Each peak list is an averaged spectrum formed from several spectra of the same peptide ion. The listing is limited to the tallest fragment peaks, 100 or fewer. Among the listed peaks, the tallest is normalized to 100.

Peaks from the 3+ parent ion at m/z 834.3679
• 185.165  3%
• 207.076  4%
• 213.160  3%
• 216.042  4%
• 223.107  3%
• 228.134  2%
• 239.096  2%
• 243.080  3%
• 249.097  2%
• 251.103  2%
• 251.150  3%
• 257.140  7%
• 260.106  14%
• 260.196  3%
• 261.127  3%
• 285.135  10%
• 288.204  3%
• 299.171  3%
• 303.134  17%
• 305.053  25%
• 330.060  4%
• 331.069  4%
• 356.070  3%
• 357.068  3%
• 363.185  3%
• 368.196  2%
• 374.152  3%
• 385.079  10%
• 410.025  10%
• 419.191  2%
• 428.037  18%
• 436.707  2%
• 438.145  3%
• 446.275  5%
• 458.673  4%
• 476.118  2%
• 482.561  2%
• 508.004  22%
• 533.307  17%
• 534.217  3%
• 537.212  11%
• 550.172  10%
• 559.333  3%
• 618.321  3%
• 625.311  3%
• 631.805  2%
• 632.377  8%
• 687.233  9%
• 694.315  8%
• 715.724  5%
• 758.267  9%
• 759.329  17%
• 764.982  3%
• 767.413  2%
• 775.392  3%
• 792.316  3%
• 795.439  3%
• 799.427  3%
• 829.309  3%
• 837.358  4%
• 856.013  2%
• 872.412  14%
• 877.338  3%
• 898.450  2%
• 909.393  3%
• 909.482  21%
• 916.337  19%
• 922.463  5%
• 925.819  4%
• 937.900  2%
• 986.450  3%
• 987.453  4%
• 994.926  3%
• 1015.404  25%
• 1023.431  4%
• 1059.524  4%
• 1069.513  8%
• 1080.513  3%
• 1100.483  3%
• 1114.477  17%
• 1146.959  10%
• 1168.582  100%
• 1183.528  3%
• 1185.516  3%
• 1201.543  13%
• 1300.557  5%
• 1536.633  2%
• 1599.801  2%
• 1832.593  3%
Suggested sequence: HFC(cam)GGSLINSQWVVSAAH(ph)C(cam)YK
Match confidence: 0.99
PTMs: carbamidomethylation on C3, phosphorylation on H18 and carbamidomethylation on C19
Molecular formula: C107H158N31O33PS2
Calculated mass: 2500.0817 Da
Order not shown by the fragments: H1-F2, C3-L7, S10-Q11, H18-K21
Fragment assignments:
- 687.233: y4
- 758.267: y5
- 829.309: y6
- 916.337: y7
- 458.673: y7 2+
- 1015.404: y8
- 1114.477: y9
- 1300.557: y10
- 285.135: b2
- 759.329: b7
- 872.412: b8
- 436.707: b8 2+
- 986.450: b9
- 1201.543: b11
- 694.315: b12 2+
- 1100.483: y19-NH3 2+
- 1183.528: b11-H2O
- 257.140: a2
- 987.453: b9 isotope

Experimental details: Species sampled: Escherichia coli. Precursors were fragmented using HCD.